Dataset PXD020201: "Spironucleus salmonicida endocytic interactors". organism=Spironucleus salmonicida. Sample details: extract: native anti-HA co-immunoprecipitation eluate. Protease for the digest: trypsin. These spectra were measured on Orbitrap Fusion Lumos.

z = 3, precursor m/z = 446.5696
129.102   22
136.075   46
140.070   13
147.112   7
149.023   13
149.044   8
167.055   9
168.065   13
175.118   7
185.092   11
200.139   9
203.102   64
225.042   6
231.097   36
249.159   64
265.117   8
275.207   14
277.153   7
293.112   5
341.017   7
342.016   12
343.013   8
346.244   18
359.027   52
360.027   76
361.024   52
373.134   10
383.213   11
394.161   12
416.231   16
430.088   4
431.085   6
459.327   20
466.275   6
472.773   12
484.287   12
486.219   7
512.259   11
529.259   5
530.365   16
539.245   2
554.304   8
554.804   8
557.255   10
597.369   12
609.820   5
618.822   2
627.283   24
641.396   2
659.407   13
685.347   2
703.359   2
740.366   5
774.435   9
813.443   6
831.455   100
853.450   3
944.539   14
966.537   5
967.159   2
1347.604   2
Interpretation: TEYIGDEALAKK [secure, 99%]
Mods: none
Share of listed intensity explained: 57%
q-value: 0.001
Protein: Actin (SS50377_15845, V6LIA4)
Taxon: Spironucleus salmonicida
Observed mass: 1336.687 Da
Fragment ions: 129.102 y1-H2O | 136.075 Imm-Y | 147.112 y1 | 200.139 AK internal | 203.102 a2 | 231.097 b2 | 249.159 YI-CO internal | 265.117 EY-CO internal | 275.207 y2 | 277.153 YI internal | 293.112 EY internal | 346.244 y3 | 373.134 GDEA internal | 394.161 b3 | 416.231 y8^2+ | 459.327 y4 | 472.773 y9^2+ | 530.365 y5 | 554.304 y10^2+ | 554.804 y10^2+ iso1 | 609.820 y11-H2O^2+ | 618.822 y11^2+ | 641.396 y6-H2O | 659.407 y6 | 774.435 y7 | 813.443 y8-H2O | 831.455 y8 | 944.539 y9